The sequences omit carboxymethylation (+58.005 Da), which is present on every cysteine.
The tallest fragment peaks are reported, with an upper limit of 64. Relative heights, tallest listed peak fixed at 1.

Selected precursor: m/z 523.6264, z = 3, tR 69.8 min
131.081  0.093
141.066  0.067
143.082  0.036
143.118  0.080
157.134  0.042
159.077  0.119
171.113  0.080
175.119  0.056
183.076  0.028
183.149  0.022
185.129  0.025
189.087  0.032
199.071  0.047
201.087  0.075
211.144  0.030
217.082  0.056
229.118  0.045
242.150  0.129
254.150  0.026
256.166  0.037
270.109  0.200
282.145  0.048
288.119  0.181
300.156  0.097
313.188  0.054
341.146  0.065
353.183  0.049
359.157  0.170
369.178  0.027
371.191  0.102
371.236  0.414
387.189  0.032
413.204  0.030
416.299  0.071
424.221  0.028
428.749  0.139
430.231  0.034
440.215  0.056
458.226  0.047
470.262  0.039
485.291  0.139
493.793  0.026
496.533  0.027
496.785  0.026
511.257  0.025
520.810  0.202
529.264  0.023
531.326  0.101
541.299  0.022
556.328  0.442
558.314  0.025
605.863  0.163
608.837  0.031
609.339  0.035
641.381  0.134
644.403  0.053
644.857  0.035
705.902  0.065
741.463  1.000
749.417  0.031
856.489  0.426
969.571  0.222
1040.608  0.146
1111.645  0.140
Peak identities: 175.12 y(1) +R; 416.30 y(3) +LK; 531.33 y(4) +D; 741.46 y(6) +PL; 371.24 y(6)(2+); 856.49 y(7) +D; 428.75 y(7)(2+); 969.57 y(8) +L; 485.29 y(8)(2+); 1040.61 y(9) +A; 520.81 y(9)(2+); 1111.65 y(10) +A; 556.33 y(10)(2+); 605.86 y(11)(2+) +V; 641.38 y(12)(2+) +A; 705.90 y(13)(2+) +E; 749.42 y(14)(2+) +S; 159.08 b(2) +AS; 288.12 b(3) +E; 359.16 b(4) +A; 458.23 b(5) +V; 529.26 b(6) +A; 141.07 b(2)-18; 270.11 b(3)-18; 341.15 b(4)-18; 440.22 b(5)-18; 131.08 a(2); 430.23 a(5); 143.08 int AA; 143.12 int AV-28; 157.13 int AL-28; 171.11 int AV; 183.08 int EA-18; 183.15 int PL-28; 185.13 int AL; 189.09 int SE-28; 199.07 int SE-18; 201.09 int EA; 211.14 int PL; 217.08 int SE; 229.12 int LD; 242.15 int AVA; 256.17 int AAL; 282.15 int EAV-18; 300.16 int EAV; 313.19 int AVAA; 371.19 int EAVA; 387.19 int SEAV
Best candidate: ASEAVAALDPLDLKR
Certainty: 99%
Competing matches: none found
Modifications: none
Formula: C68H117N19O23
Calculated monoisotopic mass: 1567.8570 Da
Precursor error: +0.3 ppm
Explained intensity: 92%
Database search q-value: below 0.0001

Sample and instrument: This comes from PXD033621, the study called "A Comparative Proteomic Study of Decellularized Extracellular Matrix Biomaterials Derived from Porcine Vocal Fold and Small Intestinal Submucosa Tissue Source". This sample is of Sus scrofa origin. Recorded for this sample: material: vocal fold; treatment: native (not decellularized). Proteins were digested with trypsin. The instrument used was Orbitrap Fusion.